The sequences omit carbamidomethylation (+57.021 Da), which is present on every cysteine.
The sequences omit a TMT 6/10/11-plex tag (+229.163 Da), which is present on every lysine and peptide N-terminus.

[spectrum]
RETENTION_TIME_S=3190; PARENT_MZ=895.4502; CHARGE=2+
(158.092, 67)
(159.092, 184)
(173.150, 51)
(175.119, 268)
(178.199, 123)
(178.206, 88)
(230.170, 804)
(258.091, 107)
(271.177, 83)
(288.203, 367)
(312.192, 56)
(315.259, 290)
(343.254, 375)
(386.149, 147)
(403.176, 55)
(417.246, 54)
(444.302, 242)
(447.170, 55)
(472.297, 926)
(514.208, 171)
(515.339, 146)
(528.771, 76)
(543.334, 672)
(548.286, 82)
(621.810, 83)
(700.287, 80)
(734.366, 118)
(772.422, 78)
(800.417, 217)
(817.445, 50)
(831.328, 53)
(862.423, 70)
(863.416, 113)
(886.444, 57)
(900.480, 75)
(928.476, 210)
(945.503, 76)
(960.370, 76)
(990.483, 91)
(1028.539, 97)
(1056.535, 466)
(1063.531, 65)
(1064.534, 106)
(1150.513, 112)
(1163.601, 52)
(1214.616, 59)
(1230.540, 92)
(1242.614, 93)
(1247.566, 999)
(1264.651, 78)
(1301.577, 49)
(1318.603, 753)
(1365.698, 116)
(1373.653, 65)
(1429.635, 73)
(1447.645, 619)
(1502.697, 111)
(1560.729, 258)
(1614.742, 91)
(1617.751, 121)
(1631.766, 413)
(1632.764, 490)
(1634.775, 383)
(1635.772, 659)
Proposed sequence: LEAPCQQWMELR, probability 0.99
Modifications: only the fixed ones
Formula: C75[13C]4H125N20[15N]O22S2
Backbone bonds with an ion: 11 of 11
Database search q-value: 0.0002
Source protein: 5-hydroxyisourate hydrolase (Urah, Q9CRB3)
Organism: Mus musculus
Neutral mass: 1788.886 Da
Peak identities: 158.092 = y1-NH3, 159.092 = W immonium, 175.119 = y1, 230.170 = intact tag, 258.091 = int PC, 271.177 = y2-NH3, 288.203 = y2, 315.259 = a1, 343.254 = b1, 386.149 = int PCQ, 417.246 = y3, 444.302 = a2, 447.170 = int WME, 472.297 = b2, 514.208 = int PCQQ, 515.339 = a3, 543.334 = b3, 548.286 = y4, 700.287 = int PCQQW, 734.366 = y5, 772.422 = a5, 800.417 = b5, 831.328 = int PCQQWM, 862.423 = y6, 886.444 = p-H2O^2, 900.480 = a6, 928.476 = b6, 990.483 = y7, 1028.539 = a7, 1056.535 = b7, 1150.513 = y8, 1214.616 = a8, 1230.540 = y9-NH3, 1242.614 = b8, 1247.566 = y9, 1301.577 = y10-NH3, 1318.603 = y10, 1373.653 = b9, 1429.635 = y11-H2O, 1447.645 = y11, 1502.697 = b10

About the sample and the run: The sample under study is from Mus musculus. The sample: run type: fraction series; material: liver; genotype: Hlcs floxed; time: 24 h fasted; tmt mix: eGFP-injected control and iCre-injected Hlcs liver knockout; fraction: 2. The proteins were cleaved with trypsin. Which instrument and fragmentation? Orbitrap Fusion Lumos and HCD.